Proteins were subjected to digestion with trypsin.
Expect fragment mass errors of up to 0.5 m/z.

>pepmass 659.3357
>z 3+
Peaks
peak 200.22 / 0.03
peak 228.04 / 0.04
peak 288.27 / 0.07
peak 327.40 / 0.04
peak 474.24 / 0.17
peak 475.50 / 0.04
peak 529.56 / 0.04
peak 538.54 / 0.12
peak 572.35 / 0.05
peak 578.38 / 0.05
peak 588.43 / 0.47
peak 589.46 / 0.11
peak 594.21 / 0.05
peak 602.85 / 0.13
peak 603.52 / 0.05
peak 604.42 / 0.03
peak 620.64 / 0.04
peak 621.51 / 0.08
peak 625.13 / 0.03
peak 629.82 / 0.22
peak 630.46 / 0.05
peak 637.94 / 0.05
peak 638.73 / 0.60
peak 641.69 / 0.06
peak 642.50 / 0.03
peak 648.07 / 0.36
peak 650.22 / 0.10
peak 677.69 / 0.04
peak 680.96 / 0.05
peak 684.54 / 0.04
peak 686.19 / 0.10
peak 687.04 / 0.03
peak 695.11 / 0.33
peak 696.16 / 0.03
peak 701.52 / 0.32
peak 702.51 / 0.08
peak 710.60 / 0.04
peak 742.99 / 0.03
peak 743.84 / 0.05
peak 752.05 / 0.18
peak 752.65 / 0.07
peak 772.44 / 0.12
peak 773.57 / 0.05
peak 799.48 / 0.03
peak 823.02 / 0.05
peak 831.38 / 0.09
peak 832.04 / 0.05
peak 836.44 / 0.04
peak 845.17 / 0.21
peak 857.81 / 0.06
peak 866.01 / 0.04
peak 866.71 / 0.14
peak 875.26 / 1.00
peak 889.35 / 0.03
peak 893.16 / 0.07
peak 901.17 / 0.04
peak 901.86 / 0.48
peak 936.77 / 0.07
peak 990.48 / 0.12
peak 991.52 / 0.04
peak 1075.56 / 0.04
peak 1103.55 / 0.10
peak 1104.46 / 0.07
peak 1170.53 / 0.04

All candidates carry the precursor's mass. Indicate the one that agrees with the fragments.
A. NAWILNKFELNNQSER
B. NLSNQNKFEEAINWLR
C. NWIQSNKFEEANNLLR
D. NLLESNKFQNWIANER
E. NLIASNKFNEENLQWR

The answer is B, NLSNQNKFEEAINWLR.

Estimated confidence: 99%
Peaks accounted for: a2 at 200.22, y2 at 288.27, b9²⁺ at 538.54, y4 at 588.43, b10²⁺ at 602.85, y15³⁺ at 621.51, b11²⁺ at 638.73, y5-NH3 at 684.54, b12-H2O²⁺ at 686.19, b12²⁺ at 695.11, y5 at 701.52, y5 iso1 at 702.51, y11²⁺ at 710.60, b13²⁺ at 752.05, y6 at 772.44, y6 iso1 at 773.57, b7 at 799.48, y13²⁺ at 831.38, b14²⁺ at 845.17, y14²⁺ at 875.26, b15²⁺ or y7 at 901.86, b9 at 1075.56